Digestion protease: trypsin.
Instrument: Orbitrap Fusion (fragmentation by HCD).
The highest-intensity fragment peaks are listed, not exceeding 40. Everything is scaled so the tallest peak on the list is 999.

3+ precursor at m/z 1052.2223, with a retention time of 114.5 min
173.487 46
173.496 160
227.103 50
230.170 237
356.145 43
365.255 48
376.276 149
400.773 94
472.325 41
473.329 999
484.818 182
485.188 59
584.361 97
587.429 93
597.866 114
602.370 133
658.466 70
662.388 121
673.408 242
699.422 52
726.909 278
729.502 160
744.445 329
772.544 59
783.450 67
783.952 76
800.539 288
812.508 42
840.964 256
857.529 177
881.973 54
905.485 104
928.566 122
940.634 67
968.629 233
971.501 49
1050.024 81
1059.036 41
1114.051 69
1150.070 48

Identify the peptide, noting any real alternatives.
(+229.16)-K(+229.16)AAAPAPEEELDEC(+57.02)EQALAAEPK(+229.16)
How sure: almost certain

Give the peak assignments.
int(PE) 227.103; whole tag 230.170; int(PEE) 356.145; b3++ 365.255; y1 376.276; b4++ 400.773; y2 473.329; b6++ 484.818; int(PEEE) 485.188; y3-H2O 584.361; b1 587.429; b8++ 597.866; y3 602.370; b2 658.466; b9++ 662.388; y4 673.408; b10++ 726.909; b3 729.502; y5 744.445; a4 772.544; b11++ 783.450; b11++ iso1 783.952; b4 800.539; b12++ 840.964; y6 857.529; b13++ 905.485; y7 928.566; a6 940.634; b6 968.629; b15++ 1050.024; b16++ 1114.051